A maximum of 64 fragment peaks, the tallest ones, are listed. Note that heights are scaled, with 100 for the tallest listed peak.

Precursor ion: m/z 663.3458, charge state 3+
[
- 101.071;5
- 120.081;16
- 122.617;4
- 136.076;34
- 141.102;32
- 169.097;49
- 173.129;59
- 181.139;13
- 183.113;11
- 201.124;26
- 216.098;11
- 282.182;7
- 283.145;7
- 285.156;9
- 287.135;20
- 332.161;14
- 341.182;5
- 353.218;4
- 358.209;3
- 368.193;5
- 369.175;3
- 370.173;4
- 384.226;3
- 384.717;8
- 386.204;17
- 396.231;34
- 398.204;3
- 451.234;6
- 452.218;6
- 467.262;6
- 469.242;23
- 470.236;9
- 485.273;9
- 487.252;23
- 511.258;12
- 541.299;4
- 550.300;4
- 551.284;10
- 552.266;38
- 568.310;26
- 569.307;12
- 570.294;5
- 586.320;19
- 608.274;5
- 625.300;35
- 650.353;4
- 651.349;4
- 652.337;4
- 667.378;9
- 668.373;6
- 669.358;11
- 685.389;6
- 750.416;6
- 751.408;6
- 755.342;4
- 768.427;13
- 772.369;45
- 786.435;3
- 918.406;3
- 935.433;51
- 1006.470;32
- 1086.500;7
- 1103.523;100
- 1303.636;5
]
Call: TVTNAVVTVPAYFNDSQR[Label:13C(6)]
Confidence: 99%
Modifications: a heavy SILAC label on R18
Formula: C81[13C]6H136N24O29
Calculated mass: 1987.0106 Da
Precursor mass error: +2.5 ppm
Intensity explained: 83%
Backbone bonds with an ion: 13 of 17
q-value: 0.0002
Protein match: Heat shock cognate 71 kDa protein (HSPA8, P11142)
Order taken from the database: T1-V2, T3-A5, S16-Q17
What each peak is: 101.07 imm(Q), 120.08 imm(F), 136.08 imm(Y), 141.10 PA-CO internal, 169.10 PA internal, 173.13 a_2, 181.14 y_1, 183.11 b_2-H2O, 201.12 b_2, 216.10 TN internal, 285.16 NAV internal, 287.14 TNA internal, 332.16 PAY internal, 384.23 NAVV internal, 386.20 VTNA internal, 396.23 y_3, 398.20 b_4-H2O, 469.24 b_5-H2O, 487.25 b_5, 511.26 y_4, 552.27 y_9^2, 568.31 b_6-H2O, 586.32 b_6, 608.27 y_5-NH3, 625.30 y_5, 667.38 b_7-H2O, 685.39 b_7, 755.34 y_6-NH3, 768.43 b_8-H2O, 772.37 y_6, 786.44 b_8, 918.41 y_7-NH3, 935.43 y_7, 1006.47 y_8, 1086.50 y_9-NH3, 1103.52 y_9, 1303.64 y_11

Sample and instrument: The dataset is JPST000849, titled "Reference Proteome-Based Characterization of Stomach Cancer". Source species: Homo sapiens. Recorded for this sample: strain: MKN-74; material: cells; health: stomach cancer; fraction: fraction 7. Proteins were cut into peptides with trypsin. The mass spectrometer used was Q Exactive, with HCD as the fragmentation method.